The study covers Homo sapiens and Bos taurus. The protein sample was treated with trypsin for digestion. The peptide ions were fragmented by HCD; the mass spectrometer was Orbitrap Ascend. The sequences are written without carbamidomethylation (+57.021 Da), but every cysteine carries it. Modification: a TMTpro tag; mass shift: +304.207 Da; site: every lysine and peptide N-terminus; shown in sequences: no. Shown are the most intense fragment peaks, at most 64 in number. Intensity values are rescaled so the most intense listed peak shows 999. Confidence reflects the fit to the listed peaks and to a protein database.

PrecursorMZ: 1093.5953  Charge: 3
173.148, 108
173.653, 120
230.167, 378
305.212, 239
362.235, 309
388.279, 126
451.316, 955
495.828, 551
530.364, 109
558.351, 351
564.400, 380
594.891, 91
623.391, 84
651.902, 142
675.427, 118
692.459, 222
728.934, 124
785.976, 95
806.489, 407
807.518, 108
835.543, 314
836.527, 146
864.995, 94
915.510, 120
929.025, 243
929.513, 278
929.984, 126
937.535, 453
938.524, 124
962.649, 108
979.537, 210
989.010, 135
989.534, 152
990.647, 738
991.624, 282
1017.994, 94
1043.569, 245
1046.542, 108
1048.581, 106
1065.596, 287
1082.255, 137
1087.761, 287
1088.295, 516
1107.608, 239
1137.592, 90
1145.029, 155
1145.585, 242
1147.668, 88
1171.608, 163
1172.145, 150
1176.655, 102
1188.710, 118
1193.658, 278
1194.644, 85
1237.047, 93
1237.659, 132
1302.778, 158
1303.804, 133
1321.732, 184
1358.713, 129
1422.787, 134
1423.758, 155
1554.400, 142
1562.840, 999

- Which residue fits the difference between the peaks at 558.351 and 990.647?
  Gap: 432.296 | Match: lysine (K) with a TMTpro tag | Residue mass: 432.302

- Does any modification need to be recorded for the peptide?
  No modification to report.

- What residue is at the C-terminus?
  Lysine (K).

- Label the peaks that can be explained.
  451.316 [y1] | 564.400 [y2] | 692.459 [y3] | 937.535 [y5] | 1065.596 [y6] | 1193.658 [y7] | 1321.732 [y8] | 1422.787 [y9] | 989.010 [y16++] | 362.235 [b1] | 558.351 [b3] | 990.647 [b4] | 495.828 [b4++] | 594.891 [b6++] | 623.391 [b7++] | 1302.778 [b8] | 651.902 [b8++] | 728.934 [b10++] | 785.976 [b12++] | 864.995 [b14++] | 929.025 [b15++] | 979.537 [b16++] | 1043.569 [b17++] | 1107.608 [b18++] | 675.427 [y3-NH3] | 1048.581 [y6-NH3] | 1176.655 [y7-NH3] | 530.364 [a3] | 305.212 [cleaved tag]

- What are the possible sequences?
  GPVKPTGGPGGGGTQTQQQMNQLK
Certainty: 0.99

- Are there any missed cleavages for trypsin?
  Count: 0.

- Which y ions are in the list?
  y1, y2, y3, y5, y6, y7, y8, y9 and y16.

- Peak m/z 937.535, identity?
  m/z 937.535, ion y5, the last 5 residues (MNQLK), charge 1+.